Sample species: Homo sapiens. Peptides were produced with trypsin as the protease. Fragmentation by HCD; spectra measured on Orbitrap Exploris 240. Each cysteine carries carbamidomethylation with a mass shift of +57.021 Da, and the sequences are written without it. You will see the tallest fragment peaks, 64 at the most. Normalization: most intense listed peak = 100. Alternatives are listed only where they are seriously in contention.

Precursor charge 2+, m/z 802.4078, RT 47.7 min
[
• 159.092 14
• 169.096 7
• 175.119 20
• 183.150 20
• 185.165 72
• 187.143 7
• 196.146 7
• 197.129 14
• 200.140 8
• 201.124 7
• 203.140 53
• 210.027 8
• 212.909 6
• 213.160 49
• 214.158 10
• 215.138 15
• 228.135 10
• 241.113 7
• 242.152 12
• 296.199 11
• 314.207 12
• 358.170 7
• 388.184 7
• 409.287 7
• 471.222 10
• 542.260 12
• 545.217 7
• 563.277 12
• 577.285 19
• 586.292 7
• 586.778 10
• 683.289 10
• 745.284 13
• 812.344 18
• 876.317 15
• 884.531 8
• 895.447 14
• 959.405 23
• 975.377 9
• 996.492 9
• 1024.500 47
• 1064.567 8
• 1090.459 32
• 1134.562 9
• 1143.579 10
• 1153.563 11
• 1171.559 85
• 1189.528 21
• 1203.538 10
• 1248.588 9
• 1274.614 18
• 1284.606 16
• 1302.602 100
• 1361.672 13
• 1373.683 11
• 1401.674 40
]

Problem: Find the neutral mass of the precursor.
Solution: It comes to 1602.801 Da, via (m/z − 1.00728) × 2.

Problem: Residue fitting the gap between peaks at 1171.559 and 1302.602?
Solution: Here the gap is 131.043, a match for methionine (M) with its residue mass of 131.040.

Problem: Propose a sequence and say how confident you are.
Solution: VLTLTDDHEFMVIA
Probability correct: 99%

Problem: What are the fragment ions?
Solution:
* 185.17 = a2
* 187.14 = internal LT-CO
* 197.13 = internal LT-H2O
* 203.14 = y2
* 213.16 = b2
* 215.14 = internal LT
* 296.20 = b3-H2O
* 314.21 = b3
* 409.29 = b4-H2O
* 545.22 = internal HEFM
* 577.29 = b10-H2O 2+
* 586.29 = b10 2+
* 895.45 = b8
* 1024.50 = b9
* 1153.56 = b10-H2O
* 1171.56 = b10
* 1274.61 = a11
* 1284.61 = b11-H2O
* 1302.60 = b11
* 1373.68 = a12
* 1401.67 = b12